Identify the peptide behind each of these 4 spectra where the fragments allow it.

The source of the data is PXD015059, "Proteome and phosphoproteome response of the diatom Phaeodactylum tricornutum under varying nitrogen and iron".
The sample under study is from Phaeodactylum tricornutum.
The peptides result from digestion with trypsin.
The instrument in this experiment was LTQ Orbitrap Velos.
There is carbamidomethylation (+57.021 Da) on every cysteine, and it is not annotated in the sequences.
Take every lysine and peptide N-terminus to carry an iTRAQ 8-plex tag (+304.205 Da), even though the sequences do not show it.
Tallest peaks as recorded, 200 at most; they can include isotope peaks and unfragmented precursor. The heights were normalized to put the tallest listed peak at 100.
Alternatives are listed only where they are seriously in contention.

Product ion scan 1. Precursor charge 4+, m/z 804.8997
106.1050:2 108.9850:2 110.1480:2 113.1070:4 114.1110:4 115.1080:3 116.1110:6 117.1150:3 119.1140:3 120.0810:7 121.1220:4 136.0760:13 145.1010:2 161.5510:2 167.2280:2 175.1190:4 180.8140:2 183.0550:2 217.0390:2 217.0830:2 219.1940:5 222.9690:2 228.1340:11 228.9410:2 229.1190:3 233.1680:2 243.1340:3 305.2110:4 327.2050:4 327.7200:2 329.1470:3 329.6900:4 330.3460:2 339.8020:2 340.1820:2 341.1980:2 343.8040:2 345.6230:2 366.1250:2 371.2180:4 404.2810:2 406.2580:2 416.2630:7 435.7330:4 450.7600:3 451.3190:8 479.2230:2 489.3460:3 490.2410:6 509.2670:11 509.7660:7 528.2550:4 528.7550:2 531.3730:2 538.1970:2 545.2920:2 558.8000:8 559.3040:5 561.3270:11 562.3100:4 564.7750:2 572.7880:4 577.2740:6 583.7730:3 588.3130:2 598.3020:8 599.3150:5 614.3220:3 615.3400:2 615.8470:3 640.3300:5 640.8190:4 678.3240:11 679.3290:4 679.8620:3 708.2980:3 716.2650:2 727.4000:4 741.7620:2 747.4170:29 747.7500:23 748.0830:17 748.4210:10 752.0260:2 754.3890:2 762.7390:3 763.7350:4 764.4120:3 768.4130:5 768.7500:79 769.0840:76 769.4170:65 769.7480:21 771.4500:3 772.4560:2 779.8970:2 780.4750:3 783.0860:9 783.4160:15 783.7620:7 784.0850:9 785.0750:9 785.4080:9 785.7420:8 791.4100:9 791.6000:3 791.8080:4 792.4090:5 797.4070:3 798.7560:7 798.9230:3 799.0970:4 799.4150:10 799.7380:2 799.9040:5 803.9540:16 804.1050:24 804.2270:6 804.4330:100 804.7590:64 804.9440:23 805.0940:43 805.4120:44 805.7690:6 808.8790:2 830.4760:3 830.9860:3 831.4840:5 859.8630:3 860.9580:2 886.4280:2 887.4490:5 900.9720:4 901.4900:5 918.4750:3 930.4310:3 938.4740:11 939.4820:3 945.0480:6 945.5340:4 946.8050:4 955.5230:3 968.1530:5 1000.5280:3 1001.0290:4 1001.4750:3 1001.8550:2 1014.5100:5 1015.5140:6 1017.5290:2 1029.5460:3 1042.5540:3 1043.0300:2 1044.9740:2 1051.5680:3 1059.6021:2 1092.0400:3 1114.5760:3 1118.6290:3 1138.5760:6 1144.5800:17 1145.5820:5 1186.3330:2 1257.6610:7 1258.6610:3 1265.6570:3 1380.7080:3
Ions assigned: y1 (175.12); y4 (490.24); y5 (577.27); y6 (678.32); y7 (791.41); y8 (938.47); y9 (1051.57); y10 (1138.58); y13 (1380.71); b3 (561.33); b7 (1029.55); b8 (1144.58); b9 (1257.66); y6-CH4SO (614.32); Imm-Y (136.08); whole tag (305.21); reporter (113.11); reporter (114.11); reporter (115.11); reporter (116.11); reporter (117.12); reporter (119.11); reporter (121.12); y6 isotope (679.33); y7 isotope (792.41); y8 isotope (939.48); b8 isotope (1145.58); b9 isotope (1258.66)
Peptide call: ANAPLEQ[Deamidated]DLYSDDVGNASLFLTSPM[Oxidation]AR, 0.40; or AN[Deamidated]APLEQDLYSDDVGNASLFLTSPM[Oxidation]AR, 0.35

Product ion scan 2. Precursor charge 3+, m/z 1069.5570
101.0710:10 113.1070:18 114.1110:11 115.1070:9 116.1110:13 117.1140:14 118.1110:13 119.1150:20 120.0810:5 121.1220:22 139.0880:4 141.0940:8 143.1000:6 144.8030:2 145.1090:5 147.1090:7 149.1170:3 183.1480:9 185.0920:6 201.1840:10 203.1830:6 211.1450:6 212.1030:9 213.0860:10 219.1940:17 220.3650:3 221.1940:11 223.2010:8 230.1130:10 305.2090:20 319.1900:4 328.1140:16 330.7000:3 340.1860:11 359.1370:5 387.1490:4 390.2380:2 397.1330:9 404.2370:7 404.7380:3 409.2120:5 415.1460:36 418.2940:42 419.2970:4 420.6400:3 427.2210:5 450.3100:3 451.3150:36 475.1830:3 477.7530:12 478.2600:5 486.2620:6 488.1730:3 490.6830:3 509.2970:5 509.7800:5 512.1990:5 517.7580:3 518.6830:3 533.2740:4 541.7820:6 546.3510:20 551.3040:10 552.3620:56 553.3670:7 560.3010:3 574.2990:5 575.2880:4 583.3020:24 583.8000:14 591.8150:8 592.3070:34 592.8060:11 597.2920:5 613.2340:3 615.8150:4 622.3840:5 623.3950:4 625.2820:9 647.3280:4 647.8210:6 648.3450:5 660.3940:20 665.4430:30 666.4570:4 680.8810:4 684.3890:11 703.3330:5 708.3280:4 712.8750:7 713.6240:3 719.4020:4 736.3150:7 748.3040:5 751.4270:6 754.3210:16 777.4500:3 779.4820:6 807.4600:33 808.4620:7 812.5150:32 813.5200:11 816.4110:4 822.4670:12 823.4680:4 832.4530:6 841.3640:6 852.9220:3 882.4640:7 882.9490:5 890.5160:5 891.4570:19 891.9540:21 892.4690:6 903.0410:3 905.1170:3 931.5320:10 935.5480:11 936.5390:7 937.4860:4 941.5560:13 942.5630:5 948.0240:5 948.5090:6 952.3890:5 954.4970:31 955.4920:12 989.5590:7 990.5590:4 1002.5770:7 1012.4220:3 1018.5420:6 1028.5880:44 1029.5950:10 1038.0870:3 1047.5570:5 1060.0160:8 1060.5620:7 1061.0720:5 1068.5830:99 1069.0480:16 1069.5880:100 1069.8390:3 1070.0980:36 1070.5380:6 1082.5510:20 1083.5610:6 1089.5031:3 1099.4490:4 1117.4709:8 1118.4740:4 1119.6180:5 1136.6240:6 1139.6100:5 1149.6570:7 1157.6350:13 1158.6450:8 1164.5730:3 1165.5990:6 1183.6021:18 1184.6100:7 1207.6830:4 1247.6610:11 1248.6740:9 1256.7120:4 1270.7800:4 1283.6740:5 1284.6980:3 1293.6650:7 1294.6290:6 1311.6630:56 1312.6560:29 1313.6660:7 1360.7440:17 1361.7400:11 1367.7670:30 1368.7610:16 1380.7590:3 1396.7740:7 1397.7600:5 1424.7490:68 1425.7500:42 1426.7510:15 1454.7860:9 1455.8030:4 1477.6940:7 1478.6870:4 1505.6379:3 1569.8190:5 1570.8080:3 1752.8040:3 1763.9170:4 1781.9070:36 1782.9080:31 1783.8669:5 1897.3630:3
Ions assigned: y1 (451.32); y2 (552.36); y3 (665.44); y4 (812.52); y5 (941.56); y6 (1028.59); y7 (1157.64); y9 (1367.77); y9(2+) (684.39); y10 (1454.79); y11 (1569.82); y13 (1781.91); y13(2+) (891.46); b1 (418.29); b2 (546.35); b3 (660.39); b4 (807.46); b5 (954.50); b6 (1082.55); b7 (1183.60); b8 (1311.66); b9 (1424.75); y7-H2O (1139.61); y13-H2O (1763.92); y13-NH3(2+) (882.95); b7-H2O (1165.60); b8-CH4SO (1247.66); b8-H2O (1293.67); b8-NH3 (1294.63); b9-CH4SO (1360.74); int. IP-CO (183.15); int. SP (185.09); int. IP (211.15); int. QT-H2O (212.10); int. PD (213.09); int. QT (230.11); int. PDD (328.11); int. PLE (340.19); int. PDDS (415.15); int. PDDSP (512.20); int. PDDSPL (625.28); Imm-Q (101.07); whole tag (305.21); reporter (113.11); reporter (114.11); reporter (115.11); reporter (116.11); reporter (117.11); reporter (118.11); reporter (119.12); reporter (121.12); b1 isotope (419.30); y2 isotope (553.37); b4 isotope (808.46); y4 isotope (813.52); y13(2+) isotope (891.95); y5 isotope (942.56); b5 isotope (955.49); y6 isotope (1029.60); b6 isotope (1083.56); y7 isotope (1158.65); b7 isotope (1184.61); b8-CH4SO isotope (1248.67); b8 isotope (1312.66); b8 2nd isotope (1313.67); b9-CH4SO isotope (1361.74); y9 isotope (1368.76); b9 isotope (1425.75); b9 2nd isotope (1426.75); y13 isotope (1782.91)
Peptide call: IQNFM[Oxidation]QTQIPDDSPLESEFITK via the M+1 peak, 0.99

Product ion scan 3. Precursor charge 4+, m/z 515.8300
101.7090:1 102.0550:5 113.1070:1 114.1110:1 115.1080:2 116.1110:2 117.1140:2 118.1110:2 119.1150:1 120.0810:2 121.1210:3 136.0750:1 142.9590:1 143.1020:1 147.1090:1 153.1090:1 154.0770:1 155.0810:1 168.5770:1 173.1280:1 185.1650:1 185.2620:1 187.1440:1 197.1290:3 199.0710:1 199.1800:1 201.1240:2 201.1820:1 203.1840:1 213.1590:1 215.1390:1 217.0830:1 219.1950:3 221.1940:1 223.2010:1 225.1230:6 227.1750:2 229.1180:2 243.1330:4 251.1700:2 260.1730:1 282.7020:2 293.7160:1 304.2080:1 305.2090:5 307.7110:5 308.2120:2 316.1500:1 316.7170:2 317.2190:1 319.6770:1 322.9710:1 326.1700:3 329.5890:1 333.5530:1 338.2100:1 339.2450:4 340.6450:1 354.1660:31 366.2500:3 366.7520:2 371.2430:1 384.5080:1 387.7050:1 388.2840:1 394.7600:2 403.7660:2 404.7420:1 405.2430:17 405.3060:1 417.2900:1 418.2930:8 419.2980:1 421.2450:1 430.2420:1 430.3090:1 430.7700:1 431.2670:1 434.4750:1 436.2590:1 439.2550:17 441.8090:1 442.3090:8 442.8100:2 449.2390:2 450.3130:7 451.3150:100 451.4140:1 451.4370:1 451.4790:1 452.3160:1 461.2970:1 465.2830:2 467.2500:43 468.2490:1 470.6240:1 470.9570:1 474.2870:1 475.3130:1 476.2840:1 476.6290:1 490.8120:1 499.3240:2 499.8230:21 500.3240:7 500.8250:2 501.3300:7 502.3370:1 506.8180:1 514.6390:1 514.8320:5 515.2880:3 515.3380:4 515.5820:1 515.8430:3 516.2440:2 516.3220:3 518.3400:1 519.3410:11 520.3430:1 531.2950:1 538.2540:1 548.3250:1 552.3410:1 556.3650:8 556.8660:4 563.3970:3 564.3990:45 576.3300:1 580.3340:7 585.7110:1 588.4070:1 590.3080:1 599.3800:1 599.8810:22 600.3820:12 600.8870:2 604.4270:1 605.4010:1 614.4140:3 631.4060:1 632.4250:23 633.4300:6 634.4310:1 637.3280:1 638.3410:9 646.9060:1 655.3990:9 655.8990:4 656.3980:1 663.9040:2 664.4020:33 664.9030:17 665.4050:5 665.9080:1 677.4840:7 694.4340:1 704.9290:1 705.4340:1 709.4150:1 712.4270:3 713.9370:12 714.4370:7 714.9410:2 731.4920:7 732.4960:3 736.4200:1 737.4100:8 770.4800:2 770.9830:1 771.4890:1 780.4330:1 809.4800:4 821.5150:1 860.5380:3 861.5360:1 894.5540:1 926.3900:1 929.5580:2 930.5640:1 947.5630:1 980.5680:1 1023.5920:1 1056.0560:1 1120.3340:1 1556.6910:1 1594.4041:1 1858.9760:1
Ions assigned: y1 (451.32); y2(2+) (442.31); y3(2+) (499.82); y3(3+) (333.55); y4(2+) (556.37); y4(3+) (371.24); y5(2+) (599.88); y6(2+) (664.40); y7(2+) (713.94); y8(2+) (770.48); b1 (418.29); b2 (519.34); b3 (632.43); b4 (731.49); b5 (860.54); b6 (947.56); y6-H2O(2+) (655.40); y7-H2O(2+) (704.93); b3-H2O (614.41); b6-H2O (929.56); a3 (604.43); int. SL-CO (173.13); int. LV-CO (185.17); int. TL-CO (187.14); int. TL-H2O (197.13); int. SL (201.12); int. LV (213.16); int. TL (215.14); int. VE (229.12); int. VES (316.15); Imm-E (102.06); whole tag (305.21); reporter (113.11); reporter (114.11); reporter (115.11); reporter (116.11); reporter (117.11); reporter (118.11); reporter (119.12); reporter (121.12); b1 isotope (419.30); y2(2+) isotope (442.81); y3(2+) isotope (500.32); y3(2+) 2nd isotope (500.83); b2 isotope (520.34); y4(2+) isotope (556.87); y5(2+) isotope (600.38); y5(2+) 2nd isotope (600.89); b3 isotope (633.43); b3 2nd isotope (634.43); y6-H2O(2+) isotope (655.90); y6-H2O(2+) 2nd isotope (656.40); y6(2+) isotope (664.90); y6(2+) 2nd isotope (665.41); y6(2+) 3rd isotope (665.91); y7-H2O(2+) isotope (705.43); y7(2+) isotope (714.44); y7(2+) 2nd isotope (714.94); b4 isotope (732.50); y8(2+) isotope (770.98); y8(2+) 2nd isotope (771.49); b5 isotope (861.54); b6-H2O isotope (930.56)
Peptide call: ITLVESLDKK via the M+2 peak, 0.99

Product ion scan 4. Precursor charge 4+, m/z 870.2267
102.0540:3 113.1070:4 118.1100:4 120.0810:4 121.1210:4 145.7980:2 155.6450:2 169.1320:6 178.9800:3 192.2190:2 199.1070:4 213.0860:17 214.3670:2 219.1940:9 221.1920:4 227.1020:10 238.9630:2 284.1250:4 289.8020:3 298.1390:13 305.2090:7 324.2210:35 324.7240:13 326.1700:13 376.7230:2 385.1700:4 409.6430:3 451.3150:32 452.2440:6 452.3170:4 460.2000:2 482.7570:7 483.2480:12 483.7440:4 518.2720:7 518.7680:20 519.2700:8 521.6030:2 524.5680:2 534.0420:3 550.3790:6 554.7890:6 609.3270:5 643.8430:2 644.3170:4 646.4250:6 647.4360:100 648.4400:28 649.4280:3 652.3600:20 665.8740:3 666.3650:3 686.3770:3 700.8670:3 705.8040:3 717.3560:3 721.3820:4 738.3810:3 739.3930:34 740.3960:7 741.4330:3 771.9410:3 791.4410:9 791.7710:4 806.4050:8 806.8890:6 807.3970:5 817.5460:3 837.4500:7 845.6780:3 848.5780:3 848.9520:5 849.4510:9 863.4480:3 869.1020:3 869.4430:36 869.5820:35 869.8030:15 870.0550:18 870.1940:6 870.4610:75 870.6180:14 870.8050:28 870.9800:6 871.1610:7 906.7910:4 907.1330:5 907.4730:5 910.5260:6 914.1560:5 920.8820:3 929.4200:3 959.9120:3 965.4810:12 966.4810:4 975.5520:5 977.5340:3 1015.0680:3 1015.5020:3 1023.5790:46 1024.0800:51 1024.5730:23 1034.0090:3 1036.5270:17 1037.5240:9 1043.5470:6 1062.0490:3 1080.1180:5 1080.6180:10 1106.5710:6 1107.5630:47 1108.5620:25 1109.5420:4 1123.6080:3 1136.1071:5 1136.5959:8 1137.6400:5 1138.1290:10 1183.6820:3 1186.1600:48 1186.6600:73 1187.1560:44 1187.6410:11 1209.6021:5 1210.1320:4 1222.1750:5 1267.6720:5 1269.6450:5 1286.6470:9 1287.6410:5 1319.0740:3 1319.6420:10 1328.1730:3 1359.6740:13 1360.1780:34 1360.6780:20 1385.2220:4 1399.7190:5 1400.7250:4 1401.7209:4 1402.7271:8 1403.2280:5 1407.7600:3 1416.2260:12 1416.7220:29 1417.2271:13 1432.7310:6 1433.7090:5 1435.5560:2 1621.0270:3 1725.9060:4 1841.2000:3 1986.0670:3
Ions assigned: y1 (451.32); y2 (550.38); y3 (647.44); y3(2+) (324.22); y5 (817.55); y13(2+) (910.53); y15(2+) (1023.58); y16(2+) (1080.12); y17(2+) (1137.64); y18(2+) (1186.16); b1 (452.24); b3 (652.36); b4 (739.39); b6 (965.48); b7 (1036.53); b8 (1107.56); b10 (1319.64); b11 (1432.73); b18(2+) (1136.11); b22(2+) (1359.67); b23(2+) (1416.23); y15-NH3(2+) (1015.07); b4-H2O (721.38); int. PQ[Deamidated]-CO (199.11); int. PD (213.09); int. PQ[Deamidated] (227.10); int. APD (284.13); int. PQ[Deamidated]A (298.14); int. PDL (326.17); int. SPQ[Deamidated]A (385.17); Imm-E (102.05); whole tag (305.21); reporter (113.11); reporter (118.11); reporter (121.12); y3(2+) isotope (324.72); y1 isotope (452.32); y3 isotope (648.44); b4 isotope (740.40); b6 isotope (966.48); y15(2+) isotope (1024.08); y15(2+) 2nd isotope (1024.57); b7 isotope (1037.52); y16(2+) isotope (1080.62); b8 isotope (1108.56); y18(2+) isotope (1186.66); y18(2+) 2nd isotope (1187.16); b22(2+) isotope (1360.18); b22(2+) 2nd isotope (1360.68); b23(2+) isotope (1416.72); b23(2+) 2nd isotope (1417.23)
Peptide call: M[Oxidation]TVSPQ[Deamidated]AAPDLPETIRIEFDQGLPVK, 0.98